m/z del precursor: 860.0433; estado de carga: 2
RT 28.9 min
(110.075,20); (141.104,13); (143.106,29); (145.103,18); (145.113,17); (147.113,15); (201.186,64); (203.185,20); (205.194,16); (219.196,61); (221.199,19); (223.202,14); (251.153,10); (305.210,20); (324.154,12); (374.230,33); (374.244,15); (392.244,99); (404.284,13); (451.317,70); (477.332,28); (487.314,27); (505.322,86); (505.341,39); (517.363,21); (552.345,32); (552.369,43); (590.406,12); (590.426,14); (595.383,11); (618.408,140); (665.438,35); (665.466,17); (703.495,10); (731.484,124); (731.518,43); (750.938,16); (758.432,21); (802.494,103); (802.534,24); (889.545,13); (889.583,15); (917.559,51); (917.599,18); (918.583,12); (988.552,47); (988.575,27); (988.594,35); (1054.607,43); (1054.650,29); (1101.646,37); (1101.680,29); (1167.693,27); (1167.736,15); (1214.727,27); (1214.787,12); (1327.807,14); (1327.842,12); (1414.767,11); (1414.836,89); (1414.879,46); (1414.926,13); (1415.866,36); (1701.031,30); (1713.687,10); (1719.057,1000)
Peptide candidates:
* [+304.2054]-SIILWHLTK[+304.2054] (almost certain, 99%)
Formula: C68[13C]14H135N19[15N]2O18
Share of listed intensity explained: 32%
Source protein: Uncharacterized protein (Ahy_B05g075272, A0A444Z0X7)
Organism: Arachis hypogaea
Residues the ladder does not order: none
Ions assigned:
618.408  b3
731.484  b4
802.494  y4
392.244  b1
505.322  b2
451.317  y1
917.559  b5
552.369  y2
988.594  y5
665.438  y3
1054.650  b6
1101.680  y6
477.332  a2
487.314  b2-H2O
305.210  tag ion
1167.736  b7
889.583  a5
590.426  a3
1327.842  y8
703.495  a4

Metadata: organism=Arachis hypogaea. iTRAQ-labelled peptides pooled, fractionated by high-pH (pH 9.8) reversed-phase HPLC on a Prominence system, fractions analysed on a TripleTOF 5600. Conditions of this sample: run type: fraction series; material: shell; extract: high-pH reversed-phase peptide fraction; itraq channels: mixed treatment conditions. The enzyme used for digestion was trypsin. Source instrument: TripleTOF 5600.